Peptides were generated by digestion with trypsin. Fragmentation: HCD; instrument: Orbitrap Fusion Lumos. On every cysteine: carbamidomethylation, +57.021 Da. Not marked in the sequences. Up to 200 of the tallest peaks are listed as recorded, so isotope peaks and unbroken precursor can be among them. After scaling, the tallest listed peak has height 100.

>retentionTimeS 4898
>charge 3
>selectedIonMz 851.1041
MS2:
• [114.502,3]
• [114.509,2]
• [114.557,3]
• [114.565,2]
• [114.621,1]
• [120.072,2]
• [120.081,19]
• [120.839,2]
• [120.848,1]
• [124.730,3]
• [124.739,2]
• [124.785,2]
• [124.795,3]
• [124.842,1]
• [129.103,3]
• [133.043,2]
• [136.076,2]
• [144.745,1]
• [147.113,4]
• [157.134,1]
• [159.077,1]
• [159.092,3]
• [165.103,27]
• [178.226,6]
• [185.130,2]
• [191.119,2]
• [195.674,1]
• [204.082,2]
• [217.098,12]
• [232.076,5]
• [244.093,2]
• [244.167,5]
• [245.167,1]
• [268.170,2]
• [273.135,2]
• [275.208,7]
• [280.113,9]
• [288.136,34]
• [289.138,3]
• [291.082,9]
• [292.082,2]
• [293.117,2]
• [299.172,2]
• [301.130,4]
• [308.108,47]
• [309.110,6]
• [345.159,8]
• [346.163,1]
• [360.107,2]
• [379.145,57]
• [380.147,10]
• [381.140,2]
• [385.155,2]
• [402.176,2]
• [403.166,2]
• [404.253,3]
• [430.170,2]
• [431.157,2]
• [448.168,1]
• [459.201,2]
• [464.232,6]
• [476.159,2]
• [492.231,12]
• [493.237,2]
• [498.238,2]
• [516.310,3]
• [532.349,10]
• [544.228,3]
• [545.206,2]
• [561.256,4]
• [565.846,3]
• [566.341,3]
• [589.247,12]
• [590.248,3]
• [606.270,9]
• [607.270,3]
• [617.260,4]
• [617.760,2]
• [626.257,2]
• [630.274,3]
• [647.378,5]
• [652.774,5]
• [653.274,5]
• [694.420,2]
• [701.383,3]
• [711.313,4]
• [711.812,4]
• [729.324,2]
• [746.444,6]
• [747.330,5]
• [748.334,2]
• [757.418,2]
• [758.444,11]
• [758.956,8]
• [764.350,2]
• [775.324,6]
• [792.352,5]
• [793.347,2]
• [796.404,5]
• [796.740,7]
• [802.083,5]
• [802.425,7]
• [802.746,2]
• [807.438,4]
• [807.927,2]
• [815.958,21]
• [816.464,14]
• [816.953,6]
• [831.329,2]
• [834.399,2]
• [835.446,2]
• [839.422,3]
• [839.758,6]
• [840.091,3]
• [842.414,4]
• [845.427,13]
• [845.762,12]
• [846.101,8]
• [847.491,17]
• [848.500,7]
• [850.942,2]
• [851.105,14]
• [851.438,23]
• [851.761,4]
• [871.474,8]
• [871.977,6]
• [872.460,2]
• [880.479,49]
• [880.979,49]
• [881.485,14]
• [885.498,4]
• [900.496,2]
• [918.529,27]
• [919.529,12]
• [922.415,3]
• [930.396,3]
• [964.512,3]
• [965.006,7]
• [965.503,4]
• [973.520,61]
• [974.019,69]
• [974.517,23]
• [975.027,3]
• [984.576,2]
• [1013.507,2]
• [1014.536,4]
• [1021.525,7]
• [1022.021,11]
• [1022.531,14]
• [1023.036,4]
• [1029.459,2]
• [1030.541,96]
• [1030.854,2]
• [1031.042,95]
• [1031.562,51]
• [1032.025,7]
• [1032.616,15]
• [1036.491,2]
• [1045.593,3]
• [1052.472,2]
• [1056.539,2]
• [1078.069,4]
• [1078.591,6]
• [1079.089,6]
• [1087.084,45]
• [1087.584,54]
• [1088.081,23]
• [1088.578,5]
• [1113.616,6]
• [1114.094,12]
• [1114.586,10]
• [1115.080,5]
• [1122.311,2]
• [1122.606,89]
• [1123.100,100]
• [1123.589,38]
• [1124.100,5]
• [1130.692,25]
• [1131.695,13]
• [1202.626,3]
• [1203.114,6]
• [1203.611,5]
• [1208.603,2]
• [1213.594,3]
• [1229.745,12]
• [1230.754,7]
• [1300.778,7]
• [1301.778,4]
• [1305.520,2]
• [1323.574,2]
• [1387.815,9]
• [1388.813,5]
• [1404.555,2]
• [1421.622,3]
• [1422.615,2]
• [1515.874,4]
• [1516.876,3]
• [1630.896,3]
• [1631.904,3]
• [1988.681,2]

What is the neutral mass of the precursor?
It is 2550.290 Da, since (m/z − 1.00728) × 3 gives that value.

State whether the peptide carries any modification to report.
No modifications to list.

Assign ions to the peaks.
y1 +K 147.113 | y2 +K 275.208 | y3 +E 404.253 | y4 +K 532.349 | y5 +D 647.378 | y6 +V 746.444 | y7 +T 847.491 | y8 +A 918.529 | y9^2 +L 516.310 | y10 +V 1130.692 | y10^2 565.846 | y11 +V 1229.745 | y12 +A 1300.778 | y13 +S 1387.815 | y13^2 694.420 | y14 +Q 1515.874 | y14^2 758.444 | y15 +D 1630.896 | y15^2 815.958 | y16^2 +E 880.479 | y17^2 +W 973.520 | y18^2 +N 1030.541 | y19^2 +L 1087.084 | y20^2 +A 1122.606 | y21^2 +C 1202.626 | y21^3 802.083 | b2 +FC 308.108 | b3 +A 379.145 | b4 +L 492.231 | b5 +N 606.270 | b6 +W 792.352 | b12 1421.622 | b21^2 1203.114 | y1-H2O 129.103 | y15-NH3^2 807.438 | y16-H2O^2 871.474 | y17-H2O^2 964.512 | y17-NH3^2 965.006 | y18-H2O^2 1021.525 | y18-NH3^2 1022.021 | y19-H2O^2 1078.069 | y20-NH3^2 1114.094 | b5-NH3 589.247 | b6-NH3 775.324 | b11-NH3 1305.520 | a2 280.113 | a4 464.232 | parent-NH3^3 845.427 | parent^3 851.105 | AL-CO internal 157.134 | SA internal 159.077 | AL internal 185.130 | CA-CO internal 204.082 | CA internal 232.076 | DQ internal 244.093 | NW-CO internal 273.135 | ALN internal 299.172 | NW internal 301.130 | CAL internal 345.159 | WED internal 431.157 | CALN internal 459.201 | imm. F 120.081 | imm. C(cam) 133.043 | imm. W 159.092 | b2+i 309.110 | CAL internal+i 346.163 | b3+i 380.147 | b4+i 493.237 | b5-NH3+i 590.248 | b5+i 607.270 | y15^2+i 816.464 | parent-NH3^3+i 845.762 | parent-NH3^3+2i 846.101 | y7+i 848.500 | parent^3+i 851.438 | y16-H2O^2+i 871.977 | y16^2+i 880.979 | y16^2+2i 881.485 | y8+i 919.529 | y17-NH3^2+i 965.503 | y17^2+i 974.019 | y17^2+2i 974.517 | y17^2+3i 975.027 | y18-NH3^2+i 1022.531 | y18-NH3^2+2i 1023.036 | y18^2+i 1031.042 | y19^2+i 1087.584 | y19^2+2i 1088.081 | y19^2+3i 1088.578 | y20-NH3^2+i 1114.586 | y20-NH3^2+2i 1115.080 | y20^2+i 1123.100 | y10+i 1131.695 | b21^2+i 1203.611 | y11+i 1230.754 | y12+i 1301.778 | y13+i 1388.813 | b12+i 1422.615 | y14+i 1516.876 | y15+i 1631.904

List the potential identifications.
FCALNWEDQSAVVLATVDKEKK
Estimated confidence: 99%